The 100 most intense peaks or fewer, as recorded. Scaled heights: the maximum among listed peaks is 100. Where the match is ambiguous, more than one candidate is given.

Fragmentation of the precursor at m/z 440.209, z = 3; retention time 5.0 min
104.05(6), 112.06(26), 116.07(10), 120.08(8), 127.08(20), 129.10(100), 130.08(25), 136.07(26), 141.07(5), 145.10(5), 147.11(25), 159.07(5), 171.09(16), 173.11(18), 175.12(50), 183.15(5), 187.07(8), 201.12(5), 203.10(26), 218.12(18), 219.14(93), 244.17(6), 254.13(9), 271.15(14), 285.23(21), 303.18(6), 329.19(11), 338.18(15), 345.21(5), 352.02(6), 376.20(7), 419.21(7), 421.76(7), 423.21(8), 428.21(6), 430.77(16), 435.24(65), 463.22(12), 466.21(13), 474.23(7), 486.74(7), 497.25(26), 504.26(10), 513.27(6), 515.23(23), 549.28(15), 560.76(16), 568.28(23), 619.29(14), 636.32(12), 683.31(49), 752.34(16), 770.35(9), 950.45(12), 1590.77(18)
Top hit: NRPEADSNPYR (prob. 0.99)
Mods: none; Share of listed intensity explained: 36%; Backbone bonds with an ion: 8 of 10; Observed mass: 1317.605 Da
Annotated peaks: 127.08 = b2-H2O++; 175.12 = y1; 218.12 = y3++; 254.13 = b2-NH3; 271.15 = b2; 338.18 = y2; 435.24 = y3; 497.25 = b4; 549.28 = y4; 568.28 = b5; 619.29 = y5-NH3; 636.32 = y5; 683.31 = b6; 752.34 = b7-H2O; 770.35 = b7

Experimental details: Proteolysis was carried out with trypsin.